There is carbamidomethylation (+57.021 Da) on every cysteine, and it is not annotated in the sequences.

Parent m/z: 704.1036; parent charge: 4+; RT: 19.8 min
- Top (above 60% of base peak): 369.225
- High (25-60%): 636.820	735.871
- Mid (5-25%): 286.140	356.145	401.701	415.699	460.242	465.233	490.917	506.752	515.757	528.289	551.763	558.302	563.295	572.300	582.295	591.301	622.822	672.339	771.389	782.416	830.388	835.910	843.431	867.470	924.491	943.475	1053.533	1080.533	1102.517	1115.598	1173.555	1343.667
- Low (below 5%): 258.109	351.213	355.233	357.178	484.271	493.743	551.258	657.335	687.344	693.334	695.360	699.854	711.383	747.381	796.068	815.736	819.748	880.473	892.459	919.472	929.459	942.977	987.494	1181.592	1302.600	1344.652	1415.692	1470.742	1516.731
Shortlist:
* DAVAAHGAHVTLEAPEEPVHAQVDPPR, near certain
Modified residues: none | Calculated monoisotopic mass: 2812.3893 Da | Mass error: -1.4 ppm | Share of listed intensity explained: 71% | From protein: histidine kinase (MXAN_4432, Q1D420) | Residues: 207-233 | Precursor neutral mass: 2812.385 Da
Fragment annotation:
| m/z | ion |
|---|---|
| 286.140 | b3 |
| 351.213 | y3-18 |
| 356.145 | int(PEE) |
| 357.178 | b4 |
| 369.225 | y3 |
| 415.699 | b9(2+) |
| 460.242 | y8(2+) |
| 465.233 | b10(2+) |
| 490.917 | y13(3+) |
| 506.752 | b11-18(2+) |
| 515.757 | b11(2+) |
| 558.302 | y10(2+) |
| 563.295 | b12-18(2+) |
| 572.300 | b12(2+) |
| 622.822 | y11(2+) |
| 636.820 | b13(2+) |
| 672.339 | b14(2+) |
| 687.344 | y12(2+) |
| 693.334 | b8 |
| 699.854 | prec-17(4+) |
| 711.383 | y6 |
| 735.871 | y13(2+) |
| 771.389 | y14(2+) |
| 782.416 | y7 |
| 796.068 | y22(3+) |
| 815.736 | b24(3+) |
| 819.748 | y23(3+) |
| 830.388 | b9 |
| 835.910 | y15(2+) |
| 843.431 | y24(3+) |
| 892.459 | y16(2+) |
| 919.472 | y8 |
| 929.459 | b10 |
| 942.977 | y17(2+) |
| 943.475 | y17(2+)+i |
| 1115.598 | y10 |
| 1343.667 | b14 |
| 1470.742 | y13 |
Likely co-fragmented peptide: LLQEGPLEPQQR (2+, m/z 704.38): b3 355.233, y4 528.289, y5 657.335, y7 867.470, b8 880.473, y8 924.491, y9 1053.533, y10 1181.592

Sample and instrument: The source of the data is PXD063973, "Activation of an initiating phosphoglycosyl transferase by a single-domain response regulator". Organism of origin: Myxococcus xanthus DK 1622. Cells grown exponentially in 1% CTT broth; whole-cell SLS lysis, trypsin digest and DIA, or biotin labelling, streptavidin pull-down and on-bead digest with DDA; nanoLC C18, Orbitrap Exploris 480, HCD. Conditions of this sample: strain: DK1622 background; material: cells. Proteins were proteolysed with trypsin. Tandem mass spectra were obtained on Orbitrap Exploris 480 by means of HCD fragmentation.